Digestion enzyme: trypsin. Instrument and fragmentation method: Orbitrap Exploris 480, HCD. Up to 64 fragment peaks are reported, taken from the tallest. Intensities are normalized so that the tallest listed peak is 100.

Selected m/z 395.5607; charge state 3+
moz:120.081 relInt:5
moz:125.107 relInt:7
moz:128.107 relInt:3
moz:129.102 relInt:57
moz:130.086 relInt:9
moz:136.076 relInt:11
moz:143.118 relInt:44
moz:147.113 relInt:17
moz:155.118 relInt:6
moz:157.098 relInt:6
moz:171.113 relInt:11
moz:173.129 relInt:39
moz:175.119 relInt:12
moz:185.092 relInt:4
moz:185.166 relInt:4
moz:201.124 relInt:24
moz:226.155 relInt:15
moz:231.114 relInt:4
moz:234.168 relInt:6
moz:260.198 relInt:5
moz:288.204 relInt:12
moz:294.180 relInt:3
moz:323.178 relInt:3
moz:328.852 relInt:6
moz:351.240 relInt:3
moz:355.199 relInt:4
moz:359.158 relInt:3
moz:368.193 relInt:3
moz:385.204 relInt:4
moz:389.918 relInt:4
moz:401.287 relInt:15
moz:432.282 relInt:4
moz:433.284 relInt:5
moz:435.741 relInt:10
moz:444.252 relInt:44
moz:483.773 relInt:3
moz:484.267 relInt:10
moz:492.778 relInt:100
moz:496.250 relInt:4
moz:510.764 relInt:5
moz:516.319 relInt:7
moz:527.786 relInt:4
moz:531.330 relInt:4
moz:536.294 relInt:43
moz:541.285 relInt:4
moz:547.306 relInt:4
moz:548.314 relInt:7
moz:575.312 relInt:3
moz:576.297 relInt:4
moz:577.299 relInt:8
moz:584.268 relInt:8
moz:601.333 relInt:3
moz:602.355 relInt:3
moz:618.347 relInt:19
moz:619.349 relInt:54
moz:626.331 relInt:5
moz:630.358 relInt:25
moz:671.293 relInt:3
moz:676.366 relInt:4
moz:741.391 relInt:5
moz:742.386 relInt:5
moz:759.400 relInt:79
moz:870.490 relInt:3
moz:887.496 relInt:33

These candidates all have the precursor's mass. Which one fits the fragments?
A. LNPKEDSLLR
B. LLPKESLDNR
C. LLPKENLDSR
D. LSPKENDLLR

LSPKENDLLR, listed as D.

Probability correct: 99%
Peak labels: 492.778 y8^2, 759.400 y6, 444.252 y7^2, 536.294 y9^2, 173.129 a2, 887.496 y7, 630.358 y5, 201.124 b2, 226.155 internal-PK, 401.287 y3, 288.204 y2, 175.119 y1, 484.267 y8-NH3^2, 435.741 y7-NH3^2, 584.268 internal-PKEND, 516.319 y4, 328.852 y8^3, 157.098 internal-SP-CO, 741.391 y6-H2O, 355.199 internal-PKE, 527.786 y9-NH3^2, 185.092 internal-SP, 483.773 y8-H2O^2